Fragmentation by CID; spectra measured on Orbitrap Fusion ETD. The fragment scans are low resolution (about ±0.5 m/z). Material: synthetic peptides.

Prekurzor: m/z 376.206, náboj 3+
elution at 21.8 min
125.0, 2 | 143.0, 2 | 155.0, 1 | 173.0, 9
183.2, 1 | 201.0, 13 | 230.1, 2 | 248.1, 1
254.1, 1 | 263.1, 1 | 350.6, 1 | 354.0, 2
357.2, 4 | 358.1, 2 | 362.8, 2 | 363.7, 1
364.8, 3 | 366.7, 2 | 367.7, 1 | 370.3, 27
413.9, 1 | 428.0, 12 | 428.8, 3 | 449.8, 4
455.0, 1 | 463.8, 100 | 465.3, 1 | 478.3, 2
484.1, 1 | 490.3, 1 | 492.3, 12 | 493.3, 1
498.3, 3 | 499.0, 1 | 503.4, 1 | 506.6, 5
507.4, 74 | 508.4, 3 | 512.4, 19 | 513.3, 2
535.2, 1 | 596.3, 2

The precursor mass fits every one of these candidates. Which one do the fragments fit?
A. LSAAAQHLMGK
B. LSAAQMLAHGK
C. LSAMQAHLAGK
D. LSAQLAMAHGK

Candidate C. b and y ions matched: 7 for A, 6 for B, 9 for C and 7 for D.

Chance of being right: 0.99
Explained peaks: 173.0 a(2); 201.0 b(2); 362.8 y(7)^2+; 428.0 y(8)^2+; 463.8 y(9)^2+; 498.3 y(10)-H2O^2+; 507.4 y(10)^2+